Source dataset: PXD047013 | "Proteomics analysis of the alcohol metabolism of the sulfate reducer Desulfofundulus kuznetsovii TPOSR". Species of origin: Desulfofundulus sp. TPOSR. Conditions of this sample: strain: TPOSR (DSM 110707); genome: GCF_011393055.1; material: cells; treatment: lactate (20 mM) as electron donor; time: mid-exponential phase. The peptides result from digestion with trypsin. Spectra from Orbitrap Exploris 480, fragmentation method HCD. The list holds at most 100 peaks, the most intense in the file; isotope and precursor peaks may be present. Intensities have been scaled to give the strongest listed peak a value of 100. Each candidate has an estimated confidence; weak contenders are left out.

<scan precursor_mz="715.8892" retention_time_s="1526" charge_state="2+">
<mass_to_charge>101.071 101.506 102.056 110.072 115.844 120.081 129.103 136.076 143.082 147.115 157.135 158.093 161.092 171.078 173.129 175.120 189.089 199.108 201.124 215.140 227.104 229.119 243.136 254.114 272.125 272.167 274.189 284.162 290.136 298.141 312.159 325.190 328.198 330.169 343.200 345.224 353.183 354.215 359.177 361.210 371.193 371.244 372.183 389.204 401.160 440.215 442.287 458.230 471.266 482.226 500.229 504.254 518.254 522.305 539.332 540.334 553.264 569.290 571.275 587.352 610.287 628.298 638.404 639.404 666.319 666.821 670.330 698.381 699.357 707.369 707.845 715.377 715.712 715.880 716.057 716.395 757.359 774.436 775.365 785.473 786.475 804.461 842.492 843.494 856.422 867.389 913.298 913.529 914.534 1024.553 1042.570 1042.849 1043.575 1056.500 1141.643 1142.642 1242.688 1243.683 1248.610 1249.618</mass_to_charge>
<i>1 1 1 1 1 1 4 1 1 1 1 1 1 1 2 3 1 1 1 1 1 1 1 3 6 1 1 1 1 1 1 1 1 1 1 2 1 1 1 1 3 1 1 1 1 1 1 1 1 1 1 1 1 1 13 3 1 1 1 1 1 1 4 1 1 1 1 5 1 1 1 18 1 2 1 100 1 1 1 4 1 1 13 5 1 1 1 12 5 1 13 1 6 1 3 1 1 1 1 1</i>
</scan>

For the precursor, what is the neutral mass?
Mass (neutral) 1429.764 Da, computed as (m/z − 1.00728) × 2.

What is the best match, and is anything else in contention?
STTVEAGFVPAPVR [99%]

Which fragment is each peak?
Imm-E at 102.06, Imm-F at 120.08, y1-NH3 at 158.09, a2 at 161.09, b2-H2O at 171.08, internal-TV-CO at 173.13, y1 at 175.12, b2 at 189.09, internal-TV at 201.12, internal-VE at 229.12, b3-H2O at 272.13, y2 at 274.19, b3 at 290.14, internal-TVE-H2O at 312.16, internal-TVE at 330.17, y3-NH3 at 354.22, a4 at 361.21, b4-H2O at 371.19, y3 at 371.24, b4 at 389.20, b5 at 518.25, y5-NH3 at 522.31, y5 at 539.33, y5 M+1 at 540.33, b6-H2O at 571.28, b7-H2O at 628.30, y6 at 638.40, y6 M+1 at 639.40, parent-NH3 2+ at 707.37, b8-H2O at 775.37, y7 at 785.47, y7 M+1 at 786.48, y8 at 842.49, y8 M+1 at 843.49, y9 at 913.53, y9 M+1 at 914.53, y10-H2O at 1024.55, y10 at 1042.57, y10 M+1 at 1043.58, y11 at 1141.64, y11 M+1 at 1142.64, y12 at 1242.69, y12 M+1 at 1243.68